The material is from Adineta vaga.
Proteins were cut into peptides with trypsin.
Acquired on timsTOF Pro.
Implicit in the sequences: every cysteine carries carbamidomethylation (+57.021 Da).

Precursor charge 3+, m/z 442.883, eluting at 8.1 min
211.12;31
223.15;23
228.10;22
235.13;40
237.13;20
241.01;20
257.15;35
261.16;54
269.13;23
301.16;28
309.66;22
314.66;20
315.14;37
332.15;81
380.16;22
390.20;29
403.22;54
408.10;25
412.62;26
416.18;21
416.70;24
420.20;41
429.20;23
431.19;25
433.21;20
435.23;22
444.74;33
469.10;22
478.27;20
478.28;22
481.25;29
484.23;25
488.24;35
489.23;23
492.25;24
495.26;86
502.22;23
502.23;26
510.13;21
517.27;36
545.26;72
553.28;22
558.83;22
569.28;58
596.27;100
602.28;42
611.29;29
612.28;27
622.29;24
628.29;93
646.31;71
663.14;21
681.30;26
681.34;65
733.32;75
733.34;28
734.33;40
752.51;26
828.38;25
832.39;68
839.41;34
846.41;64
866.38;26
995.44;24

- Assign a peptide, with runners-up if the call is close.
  {"HGHVGGTWYANK": "99%"}

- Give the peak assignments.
  261.16,y2
495.26,y4
681.34,y5
839.41,y7
420.20,y7++
332.15,b3
488.24,b5
545.26,b6
646.31,b7
832.39,b8
416.70,b8++
995.44,b9
628.29,b7-H2O
314.66,b7-H2O++
489.23,b9-H2O++

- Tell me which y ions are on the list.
  y2, y4, y5 and y7.

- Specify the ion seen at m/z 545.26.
  The annotation at m/z 545.26 is b6, which stands for the first 6 residues (HGHVGG), charge 1+.

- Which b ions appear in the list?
  b3, b5, b6, b7, b8 and b9.

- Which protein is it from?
  Flavin-containing monooxygenase (XAT740_LOCUS46804, A0A816AA11, Adineta ricciae), residues 99 to 110 (shared; other genes: 2).